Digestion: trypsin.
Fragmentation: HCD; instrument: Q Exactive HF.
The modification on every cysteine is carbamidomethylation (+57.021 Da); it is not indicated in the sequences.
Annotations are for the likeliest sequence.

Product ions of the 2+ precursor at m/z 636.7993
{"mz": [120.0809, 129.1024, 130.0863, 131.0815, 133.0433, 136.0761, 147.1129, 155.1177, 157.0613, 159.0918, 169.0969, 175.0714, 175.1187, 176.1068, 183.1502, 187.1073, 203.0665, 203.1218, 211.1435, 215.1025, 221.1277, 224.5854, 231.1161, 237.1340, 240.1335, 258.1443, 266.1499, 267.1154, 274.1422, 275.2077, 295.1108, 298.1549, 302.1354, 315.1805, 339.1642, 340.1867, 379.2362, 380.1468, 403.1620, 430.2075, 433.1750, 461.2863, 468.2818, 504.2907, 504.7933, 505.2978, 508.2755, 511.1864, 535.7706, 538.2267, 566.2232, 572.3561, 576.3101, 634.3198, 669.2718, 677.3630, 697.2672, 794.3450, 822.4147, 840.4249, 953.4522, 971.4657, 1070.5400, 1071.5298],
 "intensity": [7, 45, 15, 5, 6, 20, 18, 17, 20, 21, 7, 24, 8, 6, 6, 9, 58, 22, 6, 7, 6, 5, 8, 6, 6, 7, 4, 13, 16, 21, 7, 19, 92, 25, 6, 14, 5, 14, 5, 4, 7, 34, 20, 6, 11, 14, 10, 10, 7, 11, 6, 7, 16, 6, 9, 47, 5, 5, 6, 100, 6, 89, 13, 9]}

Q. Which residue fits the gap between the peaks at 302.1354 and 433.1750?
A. Delta = 131.0396; match: methionine (M) (residue mass 131.0405).

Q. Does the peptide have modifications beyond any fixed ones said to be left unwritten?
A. No, there is none to report.

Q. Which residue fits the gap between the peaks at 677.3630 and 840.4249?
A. A difference of 163.0619 is observed; it matches tyrosine (Y), residue mass 163.0633.

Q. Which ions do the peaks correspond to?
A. 129.1024 y1-H2O | 130.0863 y1-NH3 | 136.0761 imm Y | 147.1129 y1 | 159.0918 imm W | 175.0714 a2 | 187.1073 int. DV-CO | 203.0665 b2 | 203.1218 int. VM-CO | 215.1025 int. DV | 231.1161 int. VM | 267.1154 int. MY-CO | 274.1422 a3 | 275.2077 y2 | 295.1108 int. MY | 302.1354 b3 | 315.1805 int. WK | 380.1468 int. YTD | 403.1620 int. TDW | 430.2075 int. DWK | 433.1750 b4 | 461.2863 y3 | 511.1864 int. MYTD | 535.7706 y8^2 | 566.2232 int. YTDW | 576.3101 y4 | 677.3630 y5 | 822.4147 y6-H2O | 840.4249 y6 | 953.4522 y7-H2O | 971.4657 y7 | 1070.5400 y8

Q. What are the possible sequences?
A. SDVMYTDWKK (99%)

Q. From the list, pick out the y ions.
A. y1, y2, y3, y4, y5, y6, y7 and y8.